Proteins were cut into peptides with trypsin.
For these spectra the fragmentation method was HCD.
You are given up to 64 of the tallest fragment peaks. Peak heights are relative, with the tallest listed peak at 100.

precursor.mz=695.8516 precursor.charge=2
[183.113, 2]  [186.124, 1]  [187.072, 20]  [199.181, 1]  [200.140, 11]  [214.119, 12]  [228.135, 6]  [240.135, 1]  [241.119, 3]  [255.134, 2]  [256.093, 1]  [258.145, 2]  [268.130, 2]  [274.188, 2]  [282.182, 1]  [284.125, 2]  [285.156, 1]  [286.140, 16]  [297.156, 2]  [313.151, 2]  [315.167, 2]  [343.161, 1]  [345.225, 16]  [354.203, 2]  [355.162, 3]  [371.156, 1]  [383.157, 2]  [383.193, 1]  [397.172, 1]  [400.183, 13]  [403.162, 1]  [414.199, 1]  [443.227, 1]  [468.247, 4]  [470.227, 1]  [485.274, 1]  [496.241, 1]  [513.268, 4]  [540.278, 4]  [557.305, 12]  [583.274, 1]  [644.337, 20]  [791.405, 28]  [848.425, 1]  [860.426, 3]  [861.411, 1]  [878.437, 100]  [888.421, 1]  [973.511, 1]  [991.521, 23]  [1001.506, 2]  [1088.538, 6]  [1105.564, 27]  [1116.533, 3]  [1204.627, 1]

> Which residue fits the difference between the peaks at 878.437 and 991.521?
Gap 113.084: leucine or isoleucine (L/I), residue mass 113.084.

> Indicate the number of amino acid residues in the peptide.
It has 13 residues.

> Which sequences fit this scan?
DAVNISFSPDAVR
Reliability: confident

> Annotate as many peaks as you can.
int. VN-CO	186.124
b2	187.072
int. NI-CO	200.140
int. VN	214.119
int. NI	228.135
a3	258.145
b3-H2O	268.130
y2	274.188
int. PDA	284.125
int. AVN	285.156
b3	286.140
int. NIS-H2O	297.156
int. NIS	315.167
y3	345.225
int. SPDA	371.156
b4-NH3	383.157
int. PDAV	383.193
b4	400.183
y4-NH3	443.227
a5	485.274
b5-NH3	496.241
b5	513.268
y5-NH3	540.278
y5	557.305
b6-NH3	583.274
y6	644.337
y7	791.405
y8-H2O	860.426
y8-NH3	861.411
y8	878.437
y9-H2O	973.511
y9	991.521
y10-NH3	1088.538
y10	1105.564
y11	1204.627

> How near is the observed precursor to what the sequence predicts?
The error is -0.1 ppm, given a calculated m/z of 695.8517.